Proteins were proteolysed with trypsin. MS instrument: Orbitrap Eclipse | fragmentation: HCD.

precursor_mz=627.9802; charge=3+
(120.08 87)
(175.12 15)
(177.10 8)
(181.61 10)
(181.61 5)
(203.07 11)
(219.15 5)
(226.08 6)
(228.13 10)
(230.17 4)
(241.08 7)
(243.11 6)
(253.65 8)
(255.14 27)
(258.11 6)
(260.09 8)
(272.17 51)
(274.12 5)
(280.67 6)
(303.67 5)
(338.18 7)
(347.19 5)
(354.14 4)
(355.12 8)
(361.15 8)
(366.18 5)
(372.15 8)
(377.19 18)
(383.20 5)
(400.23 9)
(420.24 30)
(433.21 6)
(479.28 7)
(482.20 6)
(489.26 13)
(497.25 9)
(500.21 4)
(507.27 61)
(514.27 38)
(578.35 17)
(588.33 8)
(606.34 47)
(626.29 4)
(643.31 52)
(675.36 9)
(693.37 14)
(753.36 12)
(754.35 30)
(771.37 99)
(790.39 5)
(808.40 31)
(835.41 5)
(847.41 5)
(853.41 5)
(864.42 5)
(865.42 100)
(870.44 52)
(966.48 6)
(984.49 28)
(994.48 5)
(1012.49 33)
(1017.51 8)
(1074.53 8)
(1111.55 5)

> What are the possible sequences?
1. [TMTpro]-DSVSDGFVQENQPR [confident]

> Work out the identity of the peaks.
175.12  y1+
272.17  y2+
400.23  y3+
514.27  y4+
643.31  y5+
771.37  y6+
870.44  y7+
1017.51  y8+
1074.53  y9+
420.24  b1+
507.27  b2+
606.34  b3+
693.37  b4+
808.40  b5+
865.42  b6+
1012.49  b7+
1111.55  b8+
255.14  y2-NH3+
383.20  y3-NH3+
497.25  y4-NH3+
626.29  y5-NH3+
753.36  y6-H2O+
754.35  y6-NH3+
377.19  y6-H2O++
853.41  y7-NH3+
489.26  b2-H2O+
588.33  b3-H2O+
675.36  b4-H2O+
790.39  b5-H2O+
847.41  b6-H2O+
994.48  b7-H2O+
479.28  a2+
578.35  a3+
984.49  a7+
203.07  internal-SD
228.13  internal-VQ
243.11  internal-NQ
258.11  internal-QE
260.09  internal-SDG
354.14  internal-QEN-H2O
372.15  internal-QEN
500.21  internal-QENQ
120.08  F immonium